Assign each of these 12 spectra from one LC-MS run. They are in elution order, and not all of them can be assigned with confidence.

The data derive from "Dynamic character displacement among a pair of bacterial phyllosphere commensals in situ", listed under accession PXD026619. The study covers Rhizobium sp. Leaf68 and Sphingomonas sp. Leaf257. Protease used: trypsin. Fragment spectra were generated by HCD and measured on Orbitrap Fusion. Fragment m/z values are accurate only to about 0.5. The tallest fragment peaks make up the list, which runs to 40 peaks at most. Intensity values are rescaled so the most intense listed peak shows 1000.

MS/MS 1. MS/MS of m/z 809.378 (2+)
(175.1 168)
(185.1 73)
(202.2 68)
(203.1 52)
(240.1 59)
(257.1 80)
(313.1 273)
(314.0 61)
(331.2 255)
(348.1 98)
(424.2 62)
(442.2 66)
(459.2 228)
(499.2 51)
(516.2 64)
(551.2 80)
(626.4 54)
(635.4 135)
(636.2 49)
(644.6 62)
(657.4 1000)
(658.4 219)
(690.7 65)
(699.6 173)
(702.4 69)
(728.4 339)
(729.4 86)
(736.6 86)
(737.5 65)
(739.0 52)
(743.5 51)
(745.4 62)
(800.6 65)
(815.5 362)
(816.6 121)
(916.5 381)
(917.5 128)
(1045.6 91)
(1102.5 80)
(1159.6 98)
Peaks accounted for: 657.4 is y6+ | 728.4 is y7+ +A | 815.5 is y8+ +S | 916.5 is y9+ +T | 1045.6 is y10+ +E | 1102.5 is y11+ +G | 644.6 is y13++ +QG | 203.1 is b2+ +N[Deamidated]S | 516.2 is b5+ +QQG | 702.4 is b7+ +GE | 257.1 is y2-NH3+ | 635.4 is y13-H2O++ | 699.6 is y14-H2O++ | 185.1 is b2-H2O+ | 313.1 is b3-H2O+ | 442.2 is b4-NH3+ | 499.2 is b5-NH3+ | 175.1 is y1+ or a2+ | 331.2 is b3+ or y3+ | 459.2 is b4+ or y4+ | 1159.6 is y12+ or b12+ | 800.6 is precursor-H2O++ | 658.4 is y6+ isotope | 729.4 is y7+ isotope | 816.6 is y8+ isotope | 917.5 is y9+ isotope
Likeliest peptide: N[Deamidated]SQQGGETSAPTQGVR
Confidence: 70%
Alternative assignments: NSQ[Deamidated]QGGETSAPTQGVR 20%; NSQQ[Deamidated]GGETSAPTQGVR 10%
The doubt is over which residue is modified.

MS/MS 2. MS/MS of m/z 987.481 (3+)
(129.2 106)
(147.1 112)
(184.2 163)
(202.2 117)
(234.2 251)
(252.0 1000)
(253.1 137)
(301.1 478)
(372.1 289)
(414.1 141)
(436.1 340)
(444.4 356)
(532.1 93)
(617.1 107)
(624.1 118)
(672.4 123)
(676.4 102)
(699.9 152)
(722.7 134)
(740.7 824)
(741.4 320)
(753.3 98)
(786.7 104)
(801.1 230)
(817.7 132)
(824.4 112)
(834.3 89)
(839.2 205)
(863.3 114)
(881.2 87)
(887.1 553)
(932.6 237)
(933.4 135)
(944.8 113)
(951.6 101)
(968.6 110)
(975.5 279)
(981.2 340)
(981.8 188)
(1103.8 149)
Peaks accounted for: 147.1 is y1+ +K | 234.2 is y2+ +S | 444.4 is y4+ +PI | 672.4 is y12++ | 801.1 is y15++ +AGE | 1103.8 is y20++ | 817.7 is y22+++ +DE | 863.3 is y23+++ +H | 887.1 is y24+++ +A | 301.1 is b2+ +YH | 372.1 is b3+ +A | 624.1 is b5+ +HD | 753.3 is b6+ +E | 824.4 is b7+ +A | 839.2 is b22+++ | 129.2 is y1-H2O+ | 981.2 is precursor-H2O+++
Likeliest peptide: YHAHDEANEYKAGETVRIEETAPISK at M+2
Confidence: 90%
Alternative assignments: none

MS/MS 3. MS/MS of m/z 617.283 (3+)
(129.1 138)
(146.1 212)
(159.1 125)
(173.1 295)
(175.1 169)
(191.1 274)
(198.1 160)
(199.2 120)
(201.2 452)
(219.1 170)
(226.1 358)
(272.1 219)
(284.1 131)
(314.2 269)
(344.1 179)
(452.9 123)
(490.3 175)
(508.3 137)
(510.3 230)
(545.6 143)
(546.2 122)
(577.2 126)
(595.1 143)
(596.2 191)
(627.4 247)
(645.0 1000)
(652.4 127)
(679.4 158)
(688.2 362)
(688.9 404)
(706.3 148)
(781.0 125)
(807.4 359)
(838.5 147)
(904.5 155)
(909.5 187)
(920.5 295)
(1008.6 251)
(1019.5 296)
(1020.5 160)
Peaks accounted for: 175.1 is y1+ +R | 490.3 is y4+ +ALM | 627.4 is y5+ +H | 314.2 is y5++ | 904.5 is y7+ +YN | 452.9 is y7++ | 1019.5 is y8+ +N[Deamidated] | 510.3 is y8++ | 596.2 is y10++ +TA | 645.0 is y11++ +P | 688.2 is y12++ +S | 781.0 is y14++ +GQ | 219.1 is b2+ +MS | 838.5 is b16++ | 679.4 is y12-H2O++ | 807.4 is y15-H2O++ | 201.2 is b2-H2O+ | 272.1 is b3-H2O+ | 191.1 is a2+ | 546.2 is y9++ or b11-H2O++ | 1020.5 is y8+ isotope
Likeliest peptide: MSAGQSPTAN[Deamidated]YNHALMR
Confidence: 90%
Alternative assignments: MSAGQSPTANYN[Deamidated]HALMR 5%
The doubt is over which residue is modified.

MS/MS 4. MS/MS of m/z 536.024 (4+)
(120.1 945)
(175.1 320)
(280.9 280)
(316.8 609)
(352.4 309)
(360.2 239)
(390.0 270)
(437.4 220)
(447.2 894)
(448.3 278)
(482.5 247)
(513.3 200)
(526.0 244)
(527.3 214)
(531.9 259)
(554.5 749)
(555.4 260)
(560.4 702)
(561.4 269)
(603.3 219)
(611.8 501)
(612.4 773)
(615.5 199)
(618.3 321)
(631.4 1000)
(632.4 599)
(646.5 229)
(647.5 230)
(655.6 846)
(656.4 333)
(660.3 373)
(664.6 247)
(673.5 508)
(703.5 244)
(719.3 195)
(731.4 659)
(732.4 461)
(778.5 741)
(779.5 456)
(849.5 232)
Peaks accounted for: 175.1 is y1+ +R | 360.2 is y3+ +GK | 447.2 is y4+ +S | 560.4 is y5+ +L | 280.9 is y5++ | 631.4 is y6+ +A | 778.5 is y7+ +F | 390.0 is y7++ | 849.5 is y8+ +A | 482.5 is y9++ +N | 526.0 is y10++ +S | 554.5 is y11++ +G | 611.8 is y12++ +N[Deamidated] | 655.6 is y13++ +S | 437.4 is y13+++ | 513.3 is b4+ | 660.3 is b5+ +F | 731.4 is b6+ +A | 603.3 is y12-NH3++ or y12-H2O++ | 531.9 is precursor-H2O++++ | 120.1 is Imm-F | 448.3 is y4+ isotope | 561.4 is y5+ isotope | 779.5 is y7+ isotope
Likeliest peptide: INREFATSN[Deamidated]GSNAFALSGKR
Confidence: 85%
Alternative assignments: INREFATSNGSN[Deamidated]AFALSGKR 5%; INREFATSNGSN[Deamidated]AFAISGKR 5%

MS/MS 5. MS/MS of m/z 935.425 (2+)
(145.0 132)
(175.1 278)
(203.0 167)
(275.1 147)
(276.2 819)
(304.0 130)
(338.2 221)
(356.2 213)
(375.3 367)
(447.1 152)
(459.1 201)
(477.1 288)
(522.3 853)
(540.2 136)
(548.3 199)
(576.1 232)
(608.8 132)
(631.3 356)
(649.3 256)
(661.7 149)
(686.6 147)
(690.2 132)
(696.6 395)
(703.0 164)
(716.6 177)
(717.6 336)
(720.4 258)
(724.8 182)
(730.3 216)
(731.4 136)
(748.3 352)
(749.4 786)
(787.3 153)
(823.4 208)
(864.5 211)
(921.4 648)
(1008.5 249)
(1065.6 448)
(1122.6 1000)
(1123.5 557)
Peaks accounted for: 175.1 is y1+ +R | 276.2 is y2+ +T | 375.3 is y3+ +V | 522.3 is y4+ +F | 749.4 is y6+ +NI | 864.5 is y7+ +N[Deamidated] | 921.4 is y8+ +G | 1008.5 is y9+ +S | 1065.6 is y10+ +G | 1122.6 is y11+ +G | 447.1 is b5+ | 649.3 is b7+ +SD | 748.3 is b8+ +V | 631.3 is b7-H2O+ | 730.3 is b8-H2O+ | 787.3 is b9-H2O+ | 145.0 is a2+ | 720.4 is a8+ | 1123.5 is y11+ isotope
Likeliest peptide: TAGGC[Carbamidomethyl]SDVGGSGN[Deamidated]NIFVTR
Confidence: 95%
Alternative assignments: none

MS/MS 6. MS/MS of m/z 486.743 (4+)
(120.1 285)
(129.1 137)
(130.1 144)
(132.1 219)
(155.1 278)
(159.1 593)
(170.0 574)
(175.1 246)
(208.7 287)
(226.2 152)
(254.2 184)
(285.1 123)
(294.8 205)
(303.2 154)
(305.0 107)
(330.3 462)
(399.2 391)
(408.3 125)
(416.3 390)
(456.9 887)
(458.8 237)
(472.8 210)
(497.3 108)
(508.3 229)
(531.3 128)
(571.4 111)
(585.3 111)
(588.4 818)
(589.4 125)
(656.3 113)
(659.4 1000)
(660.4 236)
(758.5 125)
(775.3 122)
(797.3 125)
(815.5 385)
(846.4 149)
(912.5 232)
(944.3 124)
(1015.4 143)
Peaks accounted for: 175.1 is y1+ +R | 303.2 is y2+ +K | 416.3 is y3+ +L | 531.3 is y4+ +D | 588.4 is y5+ +G | 294.8 is y5++ | 659.4 is y6+ +A | 330.3 is y6++ | 758.5 is y7+ +V | 815.5 is y8+ +G | 408.3 is y8++ | 912.5 is y9+ +P | 456.9 is y9++ | 305.0 is y9+++ | 571.4 is y5-NH3+ | 797.3 is b6-NH3+ | 944.3 is b7-NH3+ | 1015.4 is b8-NH3+ | 208.7 is y3++ or b3++ | 285.1 is b2-NH3+ or y2-H2O+ | 120.1 is Imm-F | 159.1 is Imm-W | 589.4 is y5+ isotope | 660.4 is y6+ isotope
Likeliest peptide: WN[Deamidated]NFHNFAPGVAGDLKR
Confidence: 40%
Alternative assignments: WNN[Deamidated]FHNFAPGVAGDLKR 35%; WNNFHN[Deamidated]FAPGVAGDLKR 20%
The doubt is over which residue is modified.

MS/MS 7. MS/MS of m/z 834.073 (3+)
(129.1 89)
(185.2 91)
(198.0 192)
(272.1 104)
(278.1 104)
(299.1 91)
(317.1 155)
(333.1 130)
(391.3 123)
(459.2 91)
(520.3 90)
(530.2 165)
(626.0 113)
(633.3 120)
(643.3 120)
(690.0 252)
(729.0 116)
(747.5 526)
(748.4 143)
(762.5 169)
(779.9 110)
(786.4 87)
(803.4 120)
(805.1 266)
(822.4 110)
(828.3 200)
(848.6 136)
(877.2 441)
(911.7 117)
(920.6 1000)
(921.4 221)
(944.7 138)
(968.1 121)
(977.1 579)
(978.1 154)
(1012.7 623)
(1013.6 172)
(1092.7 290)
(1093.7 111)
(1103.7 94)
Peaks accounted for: 278.1 is y2+ +MK | 391.3 is y3+ +L | 520.3 is y4+ +E | 633.3 is y5+ +L | 803.4 is y7+ +AV | 1103.7 is y10+ +GKD | 690.0 is y12++ +KF | 747.5 is y13++ +D | 805.1 is y14++ +N[Deamidated] | 848.6 is y15++ +S | 877.2 is y16++ +G | 920.6 is y17++ +S | 977.1 is y18++ +L | 1012.7 is y19++ +A | 1092.7 is y20++ +C[Carbamidomethyl] | 729.0 is y20+++ | 762.5 is y21+++ +T | 317.1 is b4+ | 129.1 is y1-H2O+ | 968.1 is y18-H2O++ | 198.0 is b3-H2O+ | 299.1 is b4-H2O+ | 459.2 is b5-H2O+ | 530.2 is b6-H2O+ | 643.3 is b7-H2O+ | 626.0 is b13++ or y11++ | 786.4 is y22+++ or y7-NH3+ | 828.3 is precursor-H2O+++
Likeliest peptide: GSATC[Carbamidomethyl]ALSGSN[Deamidated]DKFGKDAVLELMK
Confidence: 95%
Alternative assignments: none

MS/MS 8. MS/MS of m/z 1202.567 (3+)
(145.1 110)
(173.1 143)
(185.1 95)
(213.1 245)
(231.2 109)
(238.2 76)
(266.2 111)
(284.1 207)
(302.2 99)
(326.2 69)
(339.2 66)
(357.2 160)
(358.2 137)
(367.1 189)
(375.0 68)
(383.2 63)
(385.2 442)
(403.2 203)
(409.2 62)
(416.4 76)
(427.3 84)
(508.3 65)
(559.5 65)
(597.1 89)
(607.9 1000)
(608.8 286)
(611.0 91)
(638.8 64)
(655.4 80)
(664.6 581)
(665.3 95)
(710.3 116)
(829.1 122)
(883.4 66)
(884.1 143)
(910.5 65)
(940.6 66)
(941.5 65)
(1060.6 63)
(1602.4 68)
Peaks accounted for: 416.4 is y3+ +KLR | 266.2 is y4++ +D | 1060.6 is y9+ | 559.5 is y10++ +G | 607.9 is y11++ +P | 664.6 is y12++ +I | 1602.4 is y29++ | 231.2 is b2+ +ET | 302.2 is b3+ +A | 403.2 is b4+ +T | 213.1 is b2-H2O+ | 284.1 is b3-H2O+ | 385.2 is b4-H2O+ | 710.3 is b7-H2O+ | 910.5 is b9-H2O+
Likeliest peptide: ETATPDLTVDEVDTDDYDALVIPGGTC[Carbamidomethyl]NPDKLR
Confidence: 90%
Alternative assignments: none

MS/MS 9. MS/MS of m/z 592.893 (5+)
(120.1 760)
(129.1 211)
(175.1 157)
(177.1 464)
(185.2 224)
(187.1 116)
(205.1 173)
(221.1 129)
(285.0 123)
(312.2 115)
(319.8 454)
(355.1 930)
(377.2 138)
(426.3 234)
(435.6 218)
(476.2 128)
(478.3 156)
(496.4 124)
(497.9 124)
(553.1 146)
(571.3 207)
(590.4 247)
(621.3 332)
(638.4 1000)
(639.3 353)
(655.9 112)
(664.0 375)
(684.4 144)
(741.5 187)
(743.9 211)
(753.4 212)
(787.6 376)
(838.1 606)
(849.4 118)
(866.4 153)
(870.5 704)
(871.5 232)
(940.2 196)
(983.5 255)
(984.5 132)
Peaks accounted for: 175.1 is y1+ +R | 312.2 is y2+ +H | 426.3 is y3+ +N | 638.4 is y5+ +PD | 319.8 is y5++ | 753.4 is y6+ +D | 377.2 is y6++ | 866.4 is y7+ +L | 497.9 is y8++ +K | 590.4 is y10++ +GQ | 664.0 is y11++ +F | 743.9 is y12++ +C[Carbamidomethyl] | 787.6 is y13++ +S | 838.1 is y14++ +T | 940.2 is y16++ +GF | 571.3 is b5+ | 684.4 is b6+ +L | 741.5 is b7+ +G | 870.5 is b8+ +E | 983.5 is b9+ +L | 849.4 is y7-NH3+ | 120.1 is Imm-F | 639.3 is y5+ isotope | 871.5 is b8+ isotope | 984.5 is b9+ isotope
Likeliest peptide: IRN[Deamidated]GELGELVGFTSC[Carbamidomethyl]FGQKLDPDNHR
Confidence: 90%
Alternative assignments: none

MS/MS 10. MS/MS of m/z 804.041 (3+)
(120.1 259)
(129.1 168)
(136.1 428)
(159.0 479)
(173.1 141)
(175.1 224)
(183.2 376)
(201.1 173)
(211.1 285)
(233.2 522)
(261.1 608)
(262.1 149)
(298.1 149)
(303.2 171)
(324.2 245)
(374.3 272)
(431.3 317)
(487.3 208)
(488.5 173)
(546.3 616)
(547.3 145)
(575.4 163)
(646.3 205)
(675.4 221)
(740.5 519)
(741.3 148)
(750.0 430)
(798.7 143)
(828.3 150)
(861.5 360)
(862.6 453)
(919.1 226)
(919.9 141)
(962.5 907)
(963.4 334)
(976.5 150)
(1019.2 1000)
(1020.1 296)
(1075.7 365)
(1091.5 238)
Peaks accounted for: no ion series assigned
Likeliest peptide: no confident match

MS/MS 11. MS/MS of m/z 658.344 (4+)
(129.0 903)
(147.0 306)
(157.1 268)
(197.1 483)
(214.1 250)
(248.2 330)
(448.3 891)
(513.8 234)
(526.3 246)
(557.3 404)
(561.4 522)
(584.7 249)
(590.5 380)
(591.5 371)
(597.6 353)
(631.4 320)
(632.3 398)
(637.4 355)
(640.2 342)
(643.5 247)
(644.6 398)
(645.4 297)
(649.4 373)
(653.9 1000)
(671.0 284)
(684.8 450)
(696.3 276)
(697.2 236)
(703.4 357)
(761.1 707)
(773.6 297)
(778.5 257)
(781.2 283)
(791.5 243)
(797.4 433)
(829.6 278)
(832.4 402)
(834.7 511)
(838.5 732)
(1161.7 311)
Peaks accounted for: no ion series assigned
Likeliest peptide: not identified

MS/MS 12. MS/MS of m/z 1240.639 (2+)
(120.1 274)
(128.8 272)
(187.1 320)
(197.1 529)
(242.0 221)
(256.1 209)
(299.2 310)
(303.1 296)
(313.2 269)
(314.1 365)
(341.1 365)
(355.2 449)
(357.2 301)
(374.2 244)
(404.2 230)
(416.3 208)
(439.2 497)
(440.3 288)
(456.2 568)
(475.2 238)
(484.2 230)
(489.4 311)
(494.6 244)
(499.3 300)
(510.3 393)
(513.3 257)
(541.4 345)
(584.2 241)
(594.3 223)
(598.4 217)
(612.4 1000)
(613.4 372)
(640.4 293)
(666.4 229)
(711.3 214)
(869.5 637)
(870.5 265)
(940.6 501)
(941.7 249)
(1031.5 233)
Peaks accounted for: 439.2 is y3+ +TYR | 869.5 is y7+ | 940.6 is y8+ +A | 256.1 is b3+ +AAL | 456.2 is b5+ +EA | 612.4 is b7+ +VG | 711.3 is b8+ +V | 594.3 is b7-H2O+ | 584.2 is y4-H2O+ or a7+ | 120.1 is Imm-F | 613.4 is b7+ isotope | 870.5 is y7+ isotope | 941.7 is y8+ isotope
Likeliest peptide: AALEAVGVPFDEQ[Deamidated]LVAPGLYTYR
Confidence: 75%
Alternative assignments: none